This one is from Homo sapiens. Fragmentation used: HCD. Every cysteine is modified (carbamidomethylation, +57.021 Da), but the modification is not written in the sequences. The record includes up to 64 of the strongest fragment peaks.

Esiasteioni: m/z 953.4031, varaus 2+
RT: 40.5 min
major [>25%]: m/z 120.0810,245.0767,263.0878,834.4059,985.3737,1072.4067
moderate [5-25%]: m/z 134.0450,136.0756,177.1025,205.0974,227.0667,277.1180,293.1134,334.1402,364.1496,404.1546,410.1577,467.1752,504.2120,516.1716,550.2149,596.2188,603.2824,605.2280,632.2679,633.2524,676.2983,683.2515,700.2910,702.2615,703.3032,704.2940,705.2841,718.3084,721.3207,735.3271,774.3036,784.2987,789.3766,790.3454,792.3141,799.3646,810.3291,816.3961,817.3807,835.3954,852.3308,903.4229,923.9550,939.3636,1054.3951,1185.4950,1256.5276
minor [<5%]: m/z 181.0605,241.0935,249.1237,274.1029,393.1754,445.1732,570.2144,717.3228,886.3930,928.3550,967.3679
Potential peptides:
- VNGSYEALSGGSTSEGFED (prob. 99%)
Formula: C79H116N20O35
Monoisotopic mass: 1904.7912 Da
Error: +0.2 ppm
Explained intensity: 73%
Source protein: Calpain-1 catalytic subunit (CAPN1, P07384)
Taxon: Homo sapiens
Fragment assignments:
- 120.0810: Imm-F
- 134.0450: y1
- 136.0756: Imm-Y
- 177.1025: internal-GF-CO
- 205.0974: internal-GF
- 245.0767: y2-H2O
- 249.1237: internal-FE-CO
- 263.0878: y2
- 274.1029: internal-SEG
- 277.1180: internal-FE
- 293.1134: internal-YE
- 334.1402: internal-EGF
- 364.1496: internal-YEA
- 410.1577: y3
- 467.1752: y4
- 504.2120: b5-NH3
- 596.2188: y5
- 632.2679: b6-H2O
- 633.2524: b6-NH3
- 683.2515: y6
- 703.3032: b7-H2O
- 704.2940: b7-NH3
- 721.3207: b7
- 784.2987: y7
- 816.3961: b8-H2O
- 817.3807: b8-NH3
- 834.4059: b8
- 903.4229: b9-H2O
- 928.3550: y9
- 967.3679: y10-H2O
- 985.3737: y10
- 1054.3951: y11-H2O
- 1072.4067: y11
- 1185.4950: y12
- 1256.5276: y13